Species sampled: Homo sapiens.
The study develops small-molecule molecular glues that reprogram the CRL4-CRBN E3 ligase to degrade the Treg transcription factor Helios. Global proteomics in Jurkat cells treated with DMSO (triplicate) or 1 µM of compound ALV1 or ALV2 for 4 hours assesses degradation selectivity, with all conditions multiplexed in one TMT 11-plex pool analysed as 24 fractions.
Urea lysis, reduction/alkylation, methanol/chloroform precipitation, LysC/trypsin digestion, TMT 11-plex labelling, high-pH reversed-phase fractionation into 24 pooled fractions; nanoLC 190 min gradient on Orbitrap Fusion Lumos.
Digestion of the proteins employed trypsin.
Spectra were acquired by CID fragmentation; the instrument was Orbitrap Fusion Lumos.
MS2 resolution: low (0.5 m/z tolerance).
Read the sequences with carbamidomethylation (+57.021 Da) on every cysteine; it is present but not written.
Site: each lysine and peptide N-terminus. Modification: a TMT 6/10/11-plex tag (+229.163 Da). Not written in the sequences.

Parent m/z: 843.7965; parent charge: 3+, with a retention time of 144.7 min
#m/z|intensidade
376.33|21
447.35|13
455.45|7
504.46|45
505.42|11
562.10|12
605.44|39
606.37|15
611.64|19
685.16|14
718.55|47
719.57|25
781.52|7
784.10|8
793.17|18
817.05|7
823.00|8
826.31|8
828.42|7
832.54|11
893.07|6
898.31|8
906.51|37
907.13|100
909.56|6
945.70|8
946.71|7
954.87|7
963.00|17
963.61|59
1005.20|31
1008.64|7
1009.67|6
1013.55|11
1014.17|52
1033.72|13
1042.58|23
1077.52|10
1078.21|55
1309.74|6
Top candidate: HSVEVQVNVM[+15.9949]SENILTGAK
Match probability: 99%
Calculated mass: 2528.3674 Da; Precursor error: +0.1 ppm; Intensity explained: 49%; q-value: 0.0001; Source protein: Cytosolic acyl coenzyme A thioester hydrolase (ACOT7, O00154); Protein positions: 134-152; Organism: Homo sapiens; Precursor neutral mass: 2528.368 Da
Annotated peaks: 718.55 = y5; 504.46 = y3; 605.44 = y4; 906.51 = b14²⁺; 719.57 = y5 isotope; 376.33 = y1; 611.64 = b9²⁺; 793.17 = b12²⁺; 963.00 = b15²⁺; 606.37 = y4 isotope; 685.16 = b10²⁺; 447.35 = y2; 562.10 = b8²⁺; 505.42 = y3 isotope; 1013.55 = b16²⁺; 1077.52 = b18²⁺; 784.10 = b12-H2O²⁺; 945.70 = y7; 455.45 = b6²⁺; 781.52 = b5; 1008.64 = b7; 909.56 = b6